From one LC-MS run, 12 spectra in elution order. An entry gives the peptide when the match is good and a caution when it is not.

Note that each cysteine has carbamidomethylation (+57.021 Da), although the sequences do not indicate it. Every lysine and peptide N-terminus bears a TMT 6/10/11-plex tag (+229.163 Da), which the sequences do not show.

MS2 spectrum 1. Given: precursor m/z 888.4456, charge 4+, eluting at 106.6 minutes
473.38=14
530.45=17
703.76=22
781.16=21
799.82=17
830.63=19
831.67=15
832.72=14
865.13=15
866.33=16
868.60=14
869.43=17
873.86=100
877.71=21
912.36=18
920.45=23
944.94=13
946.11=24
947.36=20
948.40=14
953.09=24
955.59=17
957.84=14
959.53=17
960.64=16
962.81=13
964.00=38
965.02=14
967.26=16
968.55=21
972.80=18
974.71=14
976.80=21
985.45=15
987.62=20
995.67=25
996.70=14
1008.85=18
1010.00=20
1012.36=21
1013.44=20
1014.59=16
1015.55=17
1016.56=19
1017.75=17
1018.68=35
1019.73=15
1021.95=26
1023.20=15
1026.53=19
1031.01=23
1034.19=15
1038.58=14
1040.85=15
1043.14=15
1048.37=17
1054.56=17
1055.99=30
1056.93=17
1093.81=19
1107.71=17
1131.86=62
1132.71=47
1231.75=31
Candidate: unidentified
Measured neutral mass: 3549.753 Da

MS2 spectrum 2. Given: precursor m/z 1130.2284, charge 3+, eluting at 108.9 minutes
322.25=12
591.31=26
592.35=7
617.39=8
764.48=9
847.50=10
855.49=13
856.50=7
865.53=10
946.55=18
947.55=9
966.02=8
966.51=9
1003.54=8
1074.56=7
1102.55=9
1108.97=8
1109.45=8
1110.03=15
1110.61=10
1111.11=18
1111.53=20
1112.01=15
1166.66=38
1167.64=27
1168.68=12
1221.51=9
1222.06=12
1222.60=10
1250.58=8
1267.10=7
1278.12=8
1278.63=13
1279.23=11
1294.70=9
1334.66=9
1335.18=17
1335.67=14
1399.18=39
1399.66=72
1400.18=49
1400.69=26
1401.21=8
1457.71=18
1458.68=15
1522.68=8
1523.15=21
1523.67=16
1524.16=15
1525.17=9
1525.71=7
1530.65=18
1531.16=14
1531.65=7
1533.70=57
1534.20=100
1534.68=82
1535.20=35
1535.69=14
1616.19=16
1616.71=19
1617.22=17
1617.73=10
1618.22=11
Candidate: VSSGTWVGYQYPGYRGYQ[Deamidated]YLLEPGDFR
Estimated probability: 50%
Other candidates: VSSGTWVGYQYPGYRGYQYLLEPGDFR selected as M+1 [35%]; VSSGTWVGYQ[Deamidated]YPGYRGYQYLLEPGDFR [5%]
Measured neutral mass: 3387.663 Da
Interpreted peaks, taking the likeliest candidate:
y2	322.25
y5	591.31
y5 iso1	592.35
b6	847.50
y8 or b7	946.55
b15++	966.02
b8	1003.54
y9	1109.45
b9	1166.66
b9 iso1	1167.64
y20++ or b19++	1222.06
b20++	1278.63
b10	1294.70
b21++	1335.18
b22++	1399.66
b11	1457.71
y12	1458.68
y26++	1530.65
b25++	1534.20

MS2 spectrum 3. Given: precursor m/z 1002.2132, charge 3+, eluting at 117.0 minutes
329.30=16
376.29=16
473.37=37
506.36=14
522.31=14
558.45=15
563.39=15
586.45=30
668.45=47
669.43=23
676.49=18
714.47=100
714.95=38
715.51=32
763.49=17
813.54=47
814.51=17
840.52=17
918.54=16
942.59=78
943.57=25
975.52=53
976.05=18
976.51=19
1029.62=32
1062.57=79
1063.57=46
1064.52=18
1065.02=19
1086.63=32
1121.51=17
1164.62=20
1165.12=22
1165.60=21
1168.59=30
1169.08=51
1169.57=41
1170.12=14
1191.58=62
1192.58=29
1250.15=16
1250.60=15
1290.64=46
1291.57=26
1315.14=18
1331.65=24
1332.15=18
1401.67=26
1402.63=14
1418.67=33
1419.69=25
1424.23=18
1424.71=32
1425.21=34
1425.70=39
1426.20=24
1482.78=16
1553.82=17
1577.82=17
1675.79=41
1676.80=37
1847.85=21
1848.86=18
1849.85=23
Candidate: LYGISLCQ[Deamidated]AILDETKGDYEK
Estimated probability: 90%
Other candidates: none found
Elemental formula: C126[13C]12H221N26[15N]3O42S
Matched intensity: 26%
Bonds covered: 11 of 19
Measured neutral mass: 3003.618 Da
Interpreted peaks:
y1	376.29
b2	506.36
b3	563.39
y3	668.45
y3 iso1	669.43
b4	676.49
y8++	714.47
b5	763.49
y5	840.52
y13-H2O++	976.05
y14++	1065.02
y15++	1121.51
y16++	1165.12
b8	1165.60
b17++	1169.08
y18++	1250.15
b19++	1315.14
y19++	1332.15
b12	1577.82

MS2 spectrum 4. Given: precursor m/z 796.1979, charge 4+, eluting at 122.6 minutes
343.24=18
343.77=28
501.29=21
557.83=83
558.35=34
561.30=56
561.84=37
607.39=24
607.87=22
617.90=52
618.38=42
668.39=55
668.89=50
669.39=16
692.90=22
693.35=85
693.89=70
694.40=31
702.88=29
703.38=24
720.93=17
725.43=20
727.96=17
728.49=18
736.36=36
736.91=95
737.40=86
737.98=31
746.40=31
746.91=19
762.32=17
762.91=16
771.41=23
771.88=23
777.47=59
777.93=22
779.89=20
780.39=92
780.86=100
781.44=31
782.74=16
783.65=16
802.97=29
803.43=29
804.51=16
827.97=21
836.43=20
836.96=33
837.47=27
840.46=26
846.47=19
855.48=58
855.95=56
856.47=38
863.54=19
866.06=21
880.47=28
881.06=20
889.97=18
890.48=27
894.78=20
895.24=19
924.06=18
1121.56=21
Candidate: IPADVDPLAITSSLSSDGVLTVN[Deamidated]GPRK
Estimated probability: 90%
Other candidates: none found
Elemental formula: C134[13C]8H239N33[15N]2O46
Matched intensity: 23%
Bonds covered: 12 of 26
Species: Bos taurus
Measured neutral mass: 3180.762 Da
Interpreted peaks:
b1	343.24
y4++	343.77
y7++	501.29
y9++	607.39
y4-H2O or b11++	668.39
b5	725.43
b13-H2O++	746.40
y13++	780.86
b14-H2O++	802.97
y14++	836.96
b6	840.46
b15++	855.48
y15++	880.47
y16++	924.06
b9	1121.56

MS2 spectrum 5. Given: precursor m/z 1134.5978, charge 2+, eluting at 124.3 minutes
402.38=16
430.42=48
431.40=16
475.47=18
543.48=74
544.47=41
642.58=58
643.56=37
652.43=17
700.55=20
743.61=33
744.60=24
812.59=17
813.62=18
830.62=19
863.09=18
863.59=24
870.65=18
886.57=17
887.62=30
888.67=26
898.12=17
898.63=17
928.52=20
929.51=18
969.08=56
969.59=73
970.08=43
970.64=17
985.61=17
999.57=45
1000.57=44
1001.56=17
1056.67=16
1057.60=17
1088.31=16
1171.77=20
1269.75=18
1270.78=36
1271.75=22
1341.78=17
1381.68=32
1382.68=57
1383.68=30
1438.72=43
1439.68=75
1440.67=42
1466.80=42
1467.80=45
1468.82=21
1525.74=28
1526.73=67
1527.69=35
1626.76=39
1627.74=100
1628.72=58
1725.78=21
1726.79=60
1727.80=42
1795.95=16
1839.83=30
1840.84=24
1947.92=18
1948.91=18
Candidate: SIIVTSGPWVAFEQ[Deamidated]SNFR
Estimated probability: 80%
Other candidates: SIIVTSGPWVAFEQSN[Deamidated]FR [10%]
Species: Bos taurus
Measured neutral mass: 2267.181 Da
Interpreted peaks, taking the likeliest candidate:
a2	402.38
b2	430.42
b2 iso1	431.40
b3	543.48
b4	642.58
y5	652.43
b5	743.61
b6-H2O	812.59
b6-NH3	813.62
b6	830.62
y15++	863.59
b7-NH3	870.65
b7	887.62
y7	928.52
y8	999.57
b10	1269.75
y11	1381.68
y12	1438.72
y13	1525.74
y14	1626.76
y15	1725.78

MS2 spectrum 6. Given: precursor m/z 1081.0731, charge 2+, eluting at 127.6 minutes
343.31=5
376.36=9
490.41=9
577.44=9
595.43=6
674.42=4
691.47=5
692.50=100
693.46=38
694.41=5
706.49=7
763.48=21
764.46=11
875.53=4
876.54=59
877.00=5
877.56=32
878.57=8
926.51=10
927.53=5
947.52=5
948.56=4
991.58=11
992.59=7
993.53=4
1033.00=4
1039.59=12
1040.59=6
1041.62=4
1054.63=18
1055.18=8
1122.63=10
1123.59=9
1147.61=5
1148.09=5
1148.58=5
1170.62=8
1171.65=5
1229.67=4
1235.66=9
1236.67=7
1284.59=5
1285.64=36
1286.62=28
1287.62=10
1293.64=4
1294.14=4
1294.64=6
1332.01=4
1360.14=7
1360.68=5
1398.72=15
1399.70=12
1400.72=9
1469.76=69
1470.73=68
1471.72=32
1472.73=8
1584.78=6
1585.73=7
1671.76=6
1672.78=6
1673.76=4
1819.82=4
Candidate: LFSN[Deamidated]AYLMDLGGCIK
Estimated probability: 85%
Other candidates: something else [15%]
Elemental formula: C92[13C]8H159N19[15N]2O27S2
Matched intensity: 70%
Bonds covered: 11 of 14
Species: Bos taurus
Measured neutral mass: 2160.132 Da
Interpreted peaks:
b1	343.31
y1	376.36
b2	490.41
b3	577.44
b4-H2O	674.42
b4	692.50
b4 iso1	693.46
y4	706.49
y5 or b5	763.48
y6	876.54
b6	926.51
b6 iso1	927.53
y7	991.58
y7 iso1	992.59
b7	1039.59
b7 iso1	1040.59
y8	1122.63
b8	1170.62
b8 iso1	1171.65
y9	1235.66
y9 iso1	1236.67
b9	1285.64
b9 iso1	1286.62
y10 or b10	1398.72
y11	1469.76
y11 iso1	1470.73
y12	1584.78
y12 iso1	1585.73
y13	1671.76
b13	1672.78
b13 iso1	1673.76

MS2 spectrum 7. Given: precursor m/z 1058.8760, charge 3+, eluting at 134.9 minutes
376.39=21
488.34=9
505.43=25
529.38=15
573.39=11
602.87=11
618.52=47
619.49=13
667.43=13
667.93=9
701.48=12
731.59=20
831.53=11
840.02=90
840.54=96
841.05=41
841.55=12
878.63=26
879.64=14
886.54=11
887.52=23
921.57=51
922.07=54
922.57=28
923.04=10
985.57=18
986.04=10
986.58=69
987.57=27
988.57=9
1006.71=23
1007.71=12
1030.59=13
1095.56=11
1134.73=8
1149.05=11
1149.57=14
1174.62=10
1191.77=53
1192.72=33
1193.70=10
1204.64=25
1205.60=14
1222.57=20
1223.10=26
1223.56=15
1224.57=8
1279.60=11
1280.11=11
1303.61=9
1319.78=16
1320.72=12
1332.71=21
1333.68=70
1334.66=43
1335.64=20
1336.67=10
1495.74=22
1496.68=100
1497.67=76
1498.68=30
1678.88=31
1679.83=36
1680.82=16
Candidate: VEN[Deamidated]GAWVAFEYPDFQGQQFILEK
Estimated probability: 95%
Other candidates: none found
Elemental formula: C144[13C]8H218N30[15N]2O42
Matched intensity: 67%
Bonds covered: 17 of 22
Species: Bos taurus
Measured neutral mass: 3173.606 Da
Interpreted peaks:
y1	376.39
y2-NH3	488.34
y2	505.43
b8++	529.38
b3	573.39
y3	618.52
y3 iso1	619.49
b10++	667.43
b5	701.48
y4	731.59
y12++	840.02
y5	878.63
y5 iso1	879.64
b6	887.52
y13++	921.57
y14++	986.04
b7	986.58
b7 iso1	987.57
y6	1006.71
y6 iso1	1007.71
y16++	1095.56
y7	1134.73
b18++	1149.05
y8	1191.77
y8 iso1	1192.72
b9	1204.64
b9 iso1	1205.60
b19++	1222.57
b20++	1279.60
y9	1319.78
y9 iso1	1320.72
b10	1333.68
b10 iso1	1334.66
b11	1496.68
b11 iso1	1497.67
y12	1678.88
y12 iso1	1679.83

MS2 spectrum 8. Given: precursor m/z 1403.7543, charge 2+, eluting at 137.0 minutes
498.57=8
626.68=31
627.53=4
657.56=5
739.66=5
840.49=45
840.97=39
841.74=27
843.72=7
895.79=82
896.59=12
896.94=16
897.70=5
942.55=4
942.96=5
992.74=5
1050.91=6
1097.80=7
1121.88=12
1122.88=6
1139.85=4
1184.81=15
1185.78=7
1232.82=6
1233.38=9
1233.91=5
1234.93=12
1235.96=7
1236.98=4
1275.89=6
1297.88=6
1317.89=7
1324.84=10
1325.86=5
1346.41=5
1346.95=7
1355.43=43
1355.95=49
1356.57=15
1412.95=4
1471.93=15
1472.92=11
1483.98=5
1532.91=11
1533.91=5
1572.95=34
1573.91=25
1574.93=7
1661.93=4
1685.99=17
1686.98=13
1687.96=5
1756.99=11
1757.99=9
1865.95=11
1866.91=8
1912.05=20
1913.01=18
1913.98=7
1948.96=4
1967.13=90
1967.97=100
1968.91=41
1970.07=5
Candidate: IPADVDPLAITSSLSSDGVLTVN[Ammonia-loss]GPR
Estimated probability: 60%
Other candidates: something else [40%]
Measured neutral mass: 2805.494 Da
Interpreted peaks:
b4 or y6	626.68
y7	739.66
b6	840.49
y17++	843.72
y9	895.79
y9 iso1	896.59
y10-H2O	992.74
b8	1050.91
y11	1097.80
b9	1121.88
b9 iso1	1122.88
y23-H2O++	1139.85
y12	1184.81
y12 iso1	1185.78
y25++	1232.82
b10	1234.93
b10 iso1	1235.96
y13	1297.88
b11-H2O	1317.89
y15	1471.93
y15 iso1	1472.92
y16	1572.95
y16 iso1	1573.91
y17	1685.99
y17 iso1	1686.98
y18	1756.99
y18 iso1	1757.99
b17	1912.05
b17 iso1	1913.01
y20	1967.13
y20 iso1	1967.97

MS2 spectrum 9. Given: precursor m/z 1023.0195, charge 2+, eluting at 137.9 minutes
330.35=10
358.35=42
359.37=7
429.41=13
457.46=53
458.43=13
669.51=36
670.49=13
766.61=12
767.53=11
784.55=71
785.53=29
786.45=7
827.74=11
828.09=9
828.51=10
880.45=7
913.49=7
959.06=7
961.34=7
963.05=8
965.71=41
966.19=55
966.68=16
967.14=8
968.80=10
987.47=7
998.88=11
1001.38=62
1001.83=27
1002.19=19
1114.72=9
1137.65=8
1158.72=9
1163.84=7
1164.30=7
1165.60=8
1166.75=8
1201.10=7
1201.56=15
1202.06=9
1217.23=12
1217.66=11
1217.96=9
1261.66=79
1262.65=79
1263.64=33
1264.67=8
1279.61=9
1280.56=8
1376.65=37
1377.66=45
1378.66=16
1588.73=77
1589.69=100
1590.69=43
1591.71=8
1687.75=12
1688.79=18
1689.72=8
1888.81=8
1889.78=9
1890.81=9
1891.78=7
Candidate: QVPN[Deamidated]DSFFNFFSPLR
Estimated probability: 70%
Other candidates: something else [30%]
Measured neutral mass: 2044.024 Da
Interpreted peaks:
a1	330.35
b1	358.35
b1 iso1	359.37
a2	429.41
b2	457.46
b2 iso1	458.43
b4	669.51
b4 iso1	670.49
y6	766.61
b5	784.55
b5 iso1	785.53
y7	880.45
a8	1137.65
b8	1165.60
y10	1261.66
b9-NH3	1262.65
b9-NH3 iso1	1263.64
b9	1279.61
b9 iso1	1280.56
y11	1376.65
y13	1588.73
y14	1687.75

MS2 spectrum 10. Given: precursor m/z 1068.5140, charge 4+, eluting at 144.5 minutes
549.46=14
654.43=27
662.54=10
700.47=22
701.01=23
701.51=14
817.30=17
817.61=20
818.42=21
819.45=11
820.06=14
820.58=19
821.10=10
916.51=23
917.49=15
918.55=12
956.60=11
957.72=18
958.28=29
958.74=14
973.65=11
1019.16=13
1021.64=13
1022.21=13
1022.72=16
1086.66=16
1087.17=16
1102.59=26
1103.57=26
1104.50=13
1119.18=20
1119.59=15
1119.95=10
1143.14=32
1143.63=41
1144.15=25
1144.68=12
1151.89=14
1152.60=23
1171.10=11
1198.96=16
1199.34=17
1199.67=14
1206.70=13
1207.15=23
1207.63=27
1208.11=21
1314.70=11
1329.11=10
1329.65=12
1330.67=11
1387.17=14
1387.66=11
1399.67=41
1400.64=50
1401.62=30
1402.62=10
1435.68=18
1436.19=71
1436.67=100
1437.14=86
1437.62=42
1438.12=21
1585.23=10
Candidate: LCLFEGANFKGN[Deamidated]TMEIQEDDVPSLWVYGFCDR selected as M+1
Estimated probability: 45%
Other candidates: LCLFEGAN[Deamidated]FKGNTMEIQEDDVPSLWVYGFCDR selected as M+1 [45%]
Species: Bos taurus
Measured neutral mass: 4270.027 Da (M+1 peak)
Interpreted peaks, taking the likeliest candidate:
y5	654.43
y11++	700.47
y6	817.61
b10++	820.06
y7	916.51
y7 iso1	917.49
b13++	956.60
b14++	1022.21
b15++	1086.66
y8	1102.59
b16++	1143.14
b17++	1207.15
b19++	1329.65
y11	1399.67
b21++	1436.67
b24++	1585.23

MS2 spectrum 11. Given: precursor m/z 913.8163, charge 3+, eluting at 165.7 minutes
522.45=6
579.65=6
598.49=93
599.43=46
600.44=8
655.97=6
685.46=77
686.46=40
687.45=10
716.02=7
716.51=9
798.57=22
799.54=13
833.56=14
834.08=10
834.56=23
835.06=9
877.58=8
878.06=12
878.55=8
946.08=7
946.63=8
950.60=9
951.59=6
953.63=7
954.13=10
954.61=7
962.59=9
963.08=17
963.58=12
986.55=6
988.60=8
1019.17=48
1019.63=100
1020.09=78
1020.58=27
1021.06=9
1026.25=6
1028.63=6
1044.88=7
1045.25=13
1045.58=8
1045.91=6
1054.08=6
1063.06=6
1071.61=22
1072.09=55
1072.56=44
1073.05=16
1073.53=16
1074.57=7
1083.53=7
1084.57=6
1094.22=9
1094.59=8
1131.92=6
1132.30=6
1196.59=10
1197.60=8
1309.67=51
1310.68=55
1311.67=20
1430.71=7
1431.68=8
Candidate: EGLFEYDLLPFLSSTISPYYR
Estimated probability: 75%
Other candidates: something else [25%]
Measured neutral mass: 2738.427 Da
Interpreted peaks:
y4	598.49
y4 iso1	599.43
y5	685.46
y5 iso1	686.46
y12++	716.02
y6	798.57
y6 iso1	799.54
b12++	834.08
b6-H2O	950.60
b6-H2O iso1	951.59
b15-H2O++	962.59
y8	986.55
b16-H2O++	1019.17
b17++	1071.61
b7	1083.53
b8	1196.59
b8 iso1	1197.60
b9	1309.67
y12	1430.71

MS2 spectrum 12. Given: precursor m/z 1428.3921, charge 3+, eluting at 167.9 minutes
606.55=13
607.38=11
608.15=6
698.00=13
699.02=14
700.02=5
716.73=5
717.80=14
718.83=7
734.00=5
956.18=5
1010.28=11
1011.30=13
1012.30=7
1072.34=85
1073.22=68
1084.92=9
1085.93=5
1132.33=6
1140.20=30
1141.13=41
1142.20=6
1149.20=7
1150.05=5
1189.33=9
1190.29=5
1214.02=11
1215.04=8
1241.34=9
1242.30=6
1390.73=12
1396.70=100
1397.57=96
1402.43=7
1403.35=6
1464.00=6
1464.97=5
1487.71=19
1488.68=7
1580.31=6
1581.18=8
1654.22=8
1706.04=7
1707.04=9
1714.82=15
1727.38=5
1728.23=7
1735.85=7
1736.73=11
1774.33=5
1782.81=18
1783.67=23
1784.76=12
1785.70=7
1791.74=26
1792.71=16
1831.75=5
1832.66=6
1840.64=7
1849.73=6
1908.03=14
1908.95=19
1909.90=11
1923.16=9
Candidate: LFDQFFGEHLLESDLFPASTSLS[Phospho]PFYLRPPSFLR
Estimated probability: 20%
Other candidates: LFDQFFGEHLLESDLFPASTSLSPFY[Phospho]LRPPSFLR [10%]; LFDQFFGEHLLESDLFPAS[Phospho]TSLSPFYLRPPSFLR [10%]; LFDQFFGEHLLESDLFPASTS[Phospho]LSPFYLRPPSFLR [5%]; something else [55%]
Measured neutral mass: 4282.154 Da
Interpreted peaks, taking the likeliest candidate:
y17++	1010.28
b15++	1011.30
b16++ or b7	1084.92
y19++	1132.33
b10	1464.00
b10 iso1	1464.97
b12	1706.04
b28-H3PO4++	1735.85
b30-H3PO4++	1832.66
b14	1908.03
b14 iso1	1908.95

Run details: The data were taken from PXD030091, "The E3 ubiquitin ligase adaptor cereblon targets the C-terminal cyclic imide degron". Species in the dataset: Homo sapiens and Bos taurus. Experimental condition: material: eye lens; extract: tryptic peptides, high-pH reversed-phase fraction; fraction: 4. Proteins were proteolysed with trypsin. For these measurements the instrument was Orbitrap Fusion Lumos and fragmentation was done by CID. Low-resolution MS/MS; allow 0.5 m/z on fragment masses.